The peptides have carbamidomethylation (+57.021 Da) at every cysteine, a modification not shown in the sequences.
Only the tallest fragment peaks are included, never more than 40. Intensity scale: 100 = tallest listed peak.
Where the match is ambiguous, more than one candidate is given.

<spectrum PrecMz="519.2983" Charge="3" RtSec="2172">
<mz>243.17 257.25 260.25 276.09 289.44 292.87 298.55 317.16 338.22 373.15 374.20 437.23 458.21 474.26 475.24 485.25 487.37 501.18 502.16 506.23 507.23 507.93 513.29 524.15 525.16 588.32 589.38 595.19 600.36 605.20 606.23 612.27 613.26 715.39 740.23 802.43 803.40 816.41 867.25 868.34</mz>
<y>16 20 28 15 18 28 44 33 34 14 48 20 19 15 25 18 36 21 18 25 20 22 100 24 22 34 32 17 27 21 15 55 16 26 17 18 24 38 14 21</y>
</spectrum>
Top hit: IRNEVQTDLIGGIK
Estimated confidence: 99%
PTMs: none; Calculated monoisotopic mass: 1554.8730 Da; Intensity explained: 36%; Organism: Bacillus subtilis; Measured neutral mass: 1554.873 Da; Stretches of unproven order: I1-E4, I13-K14
Assigned peaks: y2-NH3 243.17; b4++ 257.25; y2 260.25; y3 317.16; y4 374.20; a4 485.25; y5 487.37; y6 600.36; b5 612.27; b5 isotope 613.26; y7 715.39; b6 740.23; y8 816.41

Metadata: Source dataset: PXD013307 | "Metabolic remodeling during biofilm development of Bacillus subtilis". The sample was sourced from Bacillus subtilis subsp. subtilis NCIB 3610 = ATCC 6051 = DSM 10. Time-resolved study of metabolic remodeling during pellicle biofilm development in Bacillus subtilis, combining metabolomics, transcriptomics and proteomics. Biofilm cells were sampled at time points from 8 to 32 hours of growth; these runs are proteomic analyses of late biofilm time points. Experimental condition: strain: NCIB 3610; material: pellicle biofilm cells; time: 32 h. Proteins were subjected to digestion with trypsin. The fragmentation method was HCD. Fragment masses are of low resolution, good to about 0.5 m/z.